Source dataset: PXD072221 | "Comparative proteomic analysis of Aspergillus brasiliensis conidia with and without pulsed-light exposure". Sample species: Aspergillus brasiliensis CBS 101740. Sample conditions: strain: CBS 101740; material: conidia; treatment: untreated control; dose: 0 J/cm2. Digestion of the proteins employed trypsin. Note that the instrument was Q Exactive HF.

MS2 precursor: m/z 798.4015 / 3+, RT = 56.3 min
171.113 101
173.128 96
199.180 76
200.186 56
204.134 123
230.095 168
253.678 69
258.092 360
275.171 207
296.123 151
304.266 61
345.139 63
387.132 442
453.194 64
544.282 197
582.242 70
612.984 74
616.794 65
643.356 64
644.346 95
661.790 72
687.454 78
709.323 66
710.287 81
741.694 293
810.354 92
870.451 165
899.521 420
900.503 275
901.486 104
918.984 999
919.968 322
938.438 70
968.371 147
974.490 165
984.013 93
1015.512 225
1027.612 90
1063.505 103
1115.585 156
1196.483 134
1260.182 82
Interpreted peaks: 918.984 y17(2+) | 387.132 int. PC[Carbamidomethyl]E | 899.521 y9 | 741.694 y20(3+) | 275.171 y3 | 974.490 y18-H2O(2+) | 870.451 y16(2+) | 204.134 y2 | 1063.505 y19(2+) | 171.113 b2 | 1027.612 y10 | 582.242 int. PPEEE | 453.194 int. EPPE
Plausible peptides:
- AVPC[Carbamidomethyl]EPPEEEVEKPDLSVLAGK - 90%
Modifications: carbamidomethylation on C4; Theoretical neutral mass: 2392.1832 Da; Precursor error: -0.2 ppm; Bonds covered: 8 of 21; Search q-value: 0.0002; Protein: DUF6987 domain-containing protein (ASPBRDRAFT_130294, A0A1L9UDQ2); Protein positions: 588-609; Observed mass: 2392.183 Da; Stretches of unproven order: A1-V2, C4-E5, P7-E12, P14-L19, G21-K22